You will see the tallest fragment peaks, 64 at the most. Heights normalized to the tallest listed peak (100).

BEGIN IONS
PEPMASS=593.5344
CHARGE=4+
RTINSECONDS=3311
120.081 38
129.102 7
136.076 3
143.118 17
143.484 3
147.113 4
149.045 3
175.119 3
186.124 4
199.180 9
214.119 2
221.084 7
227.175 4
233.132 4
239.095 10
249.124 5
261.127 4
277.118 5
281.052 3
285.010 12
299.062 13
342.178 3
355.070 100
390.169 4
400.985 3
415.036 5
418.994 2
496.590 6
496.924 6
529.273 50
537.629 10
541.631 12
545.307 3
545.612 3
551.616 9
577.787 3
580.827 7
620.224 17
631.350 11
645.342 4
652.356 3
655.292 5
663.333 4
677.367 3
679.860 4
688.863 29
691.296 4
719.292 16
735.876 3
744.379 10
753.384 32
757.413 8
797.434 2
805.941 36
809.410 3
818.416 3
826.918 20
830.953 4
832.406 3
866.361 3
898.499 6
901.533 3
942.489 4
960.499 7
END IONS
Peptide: M(ox)LEDDVFEDTANK(cam)IC(cam)KLEK (moderate); alternatively M(ox)LEDDVFEDTANKIC(cam)K(cam)LEK (very weak)
Too few site-determining ions to place the modification firmly.
Ions assigned under the best match:
y1	147.113
y5	677.367
y8++	545.307
y9++	580.827
y10++	631.350
y11++	688.863
y12++	753.384
y13++	826.918
y13+++	551.616
b2	261.127
b3	390.169
b5	620.224
b6	719.292
b7	866.361
y1-H2O	129.102
y11-H2O++	679.860
y12-H2O++	744.379
b6-CH4SO	655.292
a2	233.132
a6	691.296
F immonium	120.081

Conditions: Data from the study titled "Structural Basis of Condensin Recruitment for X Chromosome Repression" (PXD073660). The sample was taken from Caenorhabditis elegans. Experimental condition: treatment: BS3 cross-linking; dose: 0.5 mM BS3; extract: in-gel trypsin digest of cross-linked bands. Digested with trypsin. Note that the instrument was Orbitrap Ascend.